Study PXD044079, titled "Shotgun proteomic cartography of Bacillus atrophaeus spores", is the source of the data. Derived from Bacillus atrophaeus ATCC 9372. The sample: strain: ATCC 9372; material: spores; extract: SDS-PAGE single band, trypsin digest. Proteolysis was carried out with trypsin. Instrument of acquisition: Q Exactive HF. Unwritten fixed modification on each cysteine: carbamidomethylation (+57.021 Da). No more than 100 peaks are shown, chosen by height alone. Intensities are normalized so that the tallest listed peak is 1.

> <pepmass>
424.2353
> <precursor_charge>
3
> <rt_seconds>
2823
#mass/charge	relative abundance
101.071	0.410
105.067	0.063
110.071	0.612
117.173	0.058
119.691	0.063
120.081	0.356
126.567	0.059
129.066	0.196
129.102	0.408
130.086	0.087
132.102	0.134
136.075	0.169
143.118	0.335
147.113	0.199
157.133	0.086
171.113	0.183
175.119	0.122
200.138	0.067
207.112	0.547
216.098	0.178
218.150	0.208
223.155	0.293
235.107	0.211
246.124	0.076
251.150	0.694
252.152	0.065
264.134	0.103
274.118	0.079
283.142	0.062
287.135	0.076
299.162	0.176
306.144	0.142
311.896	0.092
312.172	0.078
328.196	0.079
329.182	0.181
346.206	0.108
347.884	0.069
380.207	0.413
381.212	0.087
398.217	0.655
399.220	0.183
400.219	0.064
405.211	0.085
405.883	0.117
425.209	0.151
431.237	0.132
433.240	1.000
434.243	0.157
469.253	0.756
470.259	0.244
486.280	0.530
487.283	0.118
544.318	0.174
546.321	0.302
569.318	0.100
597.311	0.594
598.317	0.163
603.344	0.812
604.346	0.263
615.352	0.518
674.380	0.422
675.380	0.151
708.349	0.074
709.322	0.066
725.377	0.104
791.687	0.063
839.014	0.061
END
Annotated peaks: 147.113 [y1], 218.150 [y2], 346.206 [y3], 433.240 [y4], 546.321 [y5], 603.344 [y6], 674.380 [y7], 251.150 [b2], 398.217 [b3], 469.253 [b4], 597.311 [b5], 299.162 [b5^2+], 725.377 [b7], 129.102 [y1-H2O], 130.086 [y1-NH3], 200.138 [y2-H2O], 328.196 [y3-H2O], 329.182 [y3-NH3], 380.207 [b3-H2O], 708.349 [b7-NH3], 223.155 [a2], 569.318 [a5], 129.066 [internal AG], 143.118 [internal GL-CO], 171.113 [internal GL], 216.098 [internal SQ], 287.135 [internal SQA], 400.219 [internal LSQA], 101.071 [immonium Q], 110.071 [immonium H], 120.081 [immonium F], 252.152 [b2 isotope], 381.212 [b3-H2O isotope], 399.220 [b3 isotope], 434.243 [y4 isotope], 470.259 [b4 isotope], 598.317 [b5 isotope], 604.346 [y6 isotope], 675.380 [y7 isotope]
Best match: HLFAQAGLSQAK
Reliability: firm
Competing matches: none
Modifications: none | Chemical formula: C57H91N17O16 | Monoisotopic mass: 1269.6830 Da | Precursor mass error: +0.9 ppm | Intensity explained: 73% | Bonds covered: 10 of 11 | Source protein: D-alanine--D-alanine ligase (ddl, A0ABM5M4P5) | Residues: 141-152 | Order taken from the database: H1-L2
Likely co-fragmented peptide: SFAIQAGR [z=2] - 175.119 [y1], 235.107 [b2], 306.144 [b3], 431.237 [y4], 544.318 [y5], 615.352 [y6]